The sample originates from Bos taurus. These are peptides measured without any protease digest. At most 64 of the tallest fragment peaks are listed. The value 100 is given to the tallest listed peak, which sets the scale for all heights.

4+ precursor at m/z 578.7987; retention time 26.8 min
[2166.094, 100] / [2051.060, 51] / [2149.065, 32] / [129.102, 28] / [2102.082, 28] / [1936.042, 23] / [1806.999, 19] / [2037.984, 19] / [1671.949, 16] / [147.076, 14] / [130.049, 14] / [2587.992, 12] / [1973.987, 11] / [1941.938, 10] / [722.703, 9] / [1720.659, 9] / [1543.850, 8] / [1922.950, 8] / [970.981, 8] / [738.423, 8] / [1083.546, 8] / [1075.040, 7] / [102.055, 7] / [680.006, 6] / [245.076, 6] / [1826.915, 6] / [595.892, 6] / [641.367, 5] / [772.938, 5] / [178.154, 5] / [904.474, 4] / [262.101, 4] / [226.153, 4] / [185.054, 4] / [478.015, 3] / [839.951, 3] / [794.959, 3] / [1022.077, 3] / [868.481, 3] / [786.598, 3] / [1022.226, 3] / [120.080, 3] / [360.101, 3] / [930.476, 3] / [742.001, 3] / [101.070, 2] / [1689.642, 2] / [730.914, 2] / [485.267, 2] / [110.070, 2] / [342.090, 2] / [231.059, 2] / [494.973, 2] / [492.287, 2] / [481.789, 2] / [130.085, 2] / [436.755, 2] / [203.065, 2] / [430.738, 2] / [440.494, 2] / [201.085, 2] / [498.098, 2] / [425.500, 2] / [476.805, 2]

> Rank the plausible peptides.
KPPVRKFVHEKEIM[Oxidation]AEDDQ
Posterior probability: 0.99

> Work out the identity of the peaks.
  101.070 imm(Q)
  102.055 imm(E)
  110.070 imm(H)
  120.080 imm(F)
  130.049 y1-NH3+
  147.076 y1+
  201.085 int AE
  203.065 int DD-CO
  226.153 b2+
  231.059 int DD
  245.076 y2-NH3+
  262.101 y2+
  360.101 y3-NH3+
  476.805 b8++
  722.703 b18+++
  738.423 b12++
  794.959 b13++
  868.481 b14++
  1075.040 b18-NH3++
  1083.546 b18++
  1671.949 b14-CH4SO+
  1806.999 b15+
  1936.042 b16+
  2051.060 b17+
  2102.082 b18-CH4SO+
  2149.065 b18-NH3+
  2166.094 b18+